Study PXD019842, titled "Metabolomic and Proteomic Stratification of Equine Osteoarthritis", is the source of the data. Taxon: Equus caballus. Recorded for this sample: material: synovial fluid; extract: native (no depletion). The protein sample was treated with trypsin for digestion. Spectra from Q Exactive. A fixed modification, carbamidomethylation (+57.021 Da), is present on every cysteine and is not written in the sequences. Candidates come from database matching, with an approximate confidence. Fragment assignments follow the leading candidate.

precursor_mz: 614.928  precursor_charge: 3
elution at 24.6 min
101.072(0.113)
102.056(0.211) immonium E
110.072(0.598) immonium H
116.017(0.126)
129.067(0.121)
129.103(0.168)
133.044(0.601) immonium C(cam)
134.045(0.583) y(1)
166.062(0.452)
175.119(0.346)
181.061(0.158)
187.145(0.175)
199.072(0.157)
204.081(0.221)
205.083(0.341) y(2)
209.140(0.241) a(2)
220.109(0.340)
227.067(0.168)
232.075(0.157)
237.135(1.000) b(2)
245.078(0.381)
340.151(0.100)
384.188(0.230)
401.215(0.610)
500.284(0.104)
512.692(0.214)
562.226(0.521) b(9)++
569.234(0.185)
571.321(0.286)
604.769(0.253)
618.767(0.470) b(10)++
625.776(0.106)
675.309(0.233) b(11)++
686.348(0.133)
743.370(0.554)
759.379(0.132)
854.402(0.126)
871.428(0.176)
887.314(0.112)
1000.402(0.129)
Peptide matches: {"VHKECCHGDLLECAD": "90%"}
Modified residues: only the fixed ones
Intensity explained: 42%
Neutral mass: 1841.762 Da